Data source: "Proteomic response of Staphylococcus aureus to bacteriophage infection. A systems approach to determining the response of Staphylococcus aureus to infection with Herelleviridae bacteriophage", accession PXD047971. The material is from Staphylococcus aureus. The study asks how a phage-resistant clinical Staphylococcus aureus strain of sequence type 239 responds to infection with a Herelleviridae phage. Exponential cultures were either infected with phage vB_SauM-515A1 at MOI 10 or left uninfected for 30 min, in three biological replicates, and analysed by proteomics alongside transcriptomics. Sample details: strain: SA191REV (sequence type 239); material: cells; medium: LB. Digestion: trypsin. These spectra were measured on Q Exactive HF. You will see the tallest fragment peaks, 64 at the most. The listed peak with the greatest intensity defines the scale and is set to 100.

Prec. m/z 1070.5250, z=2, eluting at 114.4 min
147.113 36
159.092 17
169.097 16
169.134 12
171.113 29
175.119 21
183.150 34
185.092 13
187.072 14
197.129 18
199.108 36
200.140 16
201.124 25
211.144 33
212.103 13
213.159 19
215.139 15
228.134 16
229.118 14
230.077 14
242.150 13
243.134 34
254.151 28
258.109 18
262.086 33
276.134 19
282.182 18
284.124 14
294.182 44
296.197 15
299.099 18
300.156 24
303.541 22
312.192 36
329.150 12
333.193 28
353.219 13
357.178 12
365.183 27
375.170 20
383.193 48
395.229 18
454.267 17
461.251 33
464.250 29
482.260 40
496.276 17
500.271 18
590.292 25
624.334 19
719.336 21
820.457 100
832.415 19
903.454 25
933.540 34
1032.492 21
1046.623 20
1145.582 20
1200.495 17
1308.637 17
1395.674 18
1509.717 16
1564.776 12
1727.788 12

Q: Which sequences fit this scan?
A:
#1 TPLTSMNSYIEALEEGAWK	0.90

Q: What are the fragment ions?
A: [(147.113, "y1+"), (159.092, "immonium W"), (171.113, "a2+"), (199.108, "b2+"), (258.109, "int EGA"), (294.182, "b3-H2O+"), (312.192, "b3+"), (333.193, "y2+"), (395.229, "b4-H2O+"), (461.251, "y4+"), (482.260, "b5-H2O+"), (500.271, "b5+"), (590.292, "y5+"), (719.336, "y6+"), (832.415, "y7+"), (903.454, "y8+"), (1032.492, "y9+"), (1145.582, "y10+"), (1395.674, "y12+"), (1509.717, "y13+"), (1727.788, "y15+")]

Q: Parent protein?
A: Sensor protein kinase WalK (walK, Q9RDT3), residues 196 to 214; it is shared, with other genes numbering 3.

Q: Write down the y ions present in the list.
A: y1, y2, y4, y5, y6, y7, y8, y9, y10, y12, y13 and y15.

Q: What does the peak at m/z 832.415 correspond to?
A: m/z 832.415: y7+, the last 7 residues (LEEGAWK), charge 1+.

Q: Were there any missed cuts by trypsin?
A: None.